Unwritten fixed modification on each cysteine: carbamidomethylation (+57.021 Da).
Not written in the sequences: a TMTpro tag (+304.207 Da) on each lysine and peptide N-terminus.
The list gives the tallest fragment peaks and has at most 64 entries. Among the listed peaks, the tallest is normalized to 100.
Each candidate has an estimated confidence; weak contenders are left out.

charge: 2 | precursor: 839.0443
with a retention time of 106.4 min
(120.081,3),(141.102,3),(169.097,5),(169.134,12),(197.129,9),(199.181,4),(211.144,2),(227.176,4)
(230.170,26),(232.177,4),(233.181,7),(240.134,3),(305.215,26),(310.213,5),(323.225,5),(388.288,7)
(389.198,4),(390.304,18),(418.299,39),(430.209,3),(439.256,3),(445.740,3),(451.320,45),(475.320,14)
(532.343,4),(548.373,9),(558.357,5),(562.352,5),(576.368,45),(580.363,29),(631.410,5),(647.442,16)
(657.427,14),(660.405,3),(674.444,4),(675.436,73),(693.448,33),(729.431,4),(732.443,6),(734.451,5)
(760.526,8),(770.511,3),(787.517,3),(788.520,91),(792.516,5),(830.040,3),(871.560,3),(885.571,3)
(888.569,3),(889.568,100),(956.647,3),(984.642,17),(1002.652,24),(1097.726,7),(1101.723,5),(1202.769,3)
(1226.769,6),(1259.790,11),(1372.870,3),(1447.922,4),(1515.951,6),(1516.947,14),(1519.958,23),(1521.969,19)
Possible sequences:
* LGTVLPVIEK [confident, 99%]
PTMs: only the fixed ones; Elemental formula: C66[13C]14H139N13[15N]4O20; Monoisotopic mass: 1676.0733 Da; Precursor error: +0.4 ppm; Share of listed intensity explained: 79%; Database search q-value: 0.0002; Taxon: Homo sapiens; Order not fixed by the main ion series: none
What each peak is: 451.32 y1; 580.36 y2; 693.45 y3; 792.52 y4; 889.57 y5; 1002.65 y6; 1101.72 y7; 1202.77 y8; 1259.79 y9; 418.30 b1; 475.32 b2; 576.37 b3; 675.44 b4; 788.52 b5; 885.57 b6; 984.64 b7; 1097.73 b8; 1226.77 b9; 562.35 y2-H2O; 871.56 y5-H2O; 558.36 b3-H2O; 657.43 b4-H2O; 770.51 b5-H2O; 390.30 a1; 548.37 a3; 647.44 a4; 760.53 a5; 956.65 a7; 830.04 p-H2O^2; 169.13 internal PV-CO; 197.13 internal PV; 211.14 internal LP; 310.21 internal VLP; 439.26 internal PVIE; 305.22 intact tag

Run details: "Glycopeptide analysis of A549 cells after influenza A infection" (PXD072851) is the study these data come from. Sample conditions: organism: Homo sapiens; influenza A virus; strain: A549; material: cells; fraction: F13. The peptides come from proteins digested with trypsin. Note that fragmentation was by HCD.